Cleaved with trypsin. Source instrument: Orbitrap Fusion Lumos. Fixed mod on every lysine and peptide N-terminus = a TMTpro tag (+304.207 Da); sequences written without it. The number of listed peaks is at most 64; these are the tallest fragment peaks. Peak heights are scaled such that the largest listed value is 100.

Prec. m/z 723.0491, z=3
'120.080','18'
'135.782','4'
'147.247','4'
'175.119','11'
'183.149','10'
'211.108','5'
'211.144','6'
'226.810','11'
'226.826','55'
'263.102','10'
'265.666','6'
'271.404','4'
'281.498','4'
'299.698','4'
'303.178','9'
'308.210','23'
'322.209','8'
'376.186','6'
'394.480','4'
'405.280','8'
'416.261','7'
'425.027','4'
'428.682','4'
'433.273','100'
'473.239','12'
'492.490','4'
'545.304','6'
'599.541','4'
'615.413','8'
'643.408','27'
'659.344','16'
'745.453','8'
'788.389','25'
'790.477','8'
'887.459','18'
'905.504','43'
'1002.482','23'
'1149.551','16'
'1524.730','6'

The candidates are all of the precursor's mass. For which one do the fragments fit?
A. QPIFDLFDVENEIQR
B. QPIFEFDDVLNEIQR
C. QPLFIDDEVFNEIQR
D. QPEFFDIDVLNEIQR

Option A.

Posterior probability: 0.99
Peaks accounted for: b(1) at 433.273, b(5) at 905.504, b(3) at 643.408, y(6) at 788.389, y(8) at 1002.482, y(7) at 887.459, F immonium at 120.080, y(5) at 659.344, y(9) at 1149.551, int(PIFD) at 473.239, y(1) at 175.119, int(FD) at 263.102, int(PI-28) at 183.149, y(2) at 303.178, a(1) at 405.280, b(4) at 790.477, a(3) at 615.413, y(3) at 416.261, int(IFD) at 376.186, int(PI) at 211.144, y(12) at 1524.730, y(4) at 545.304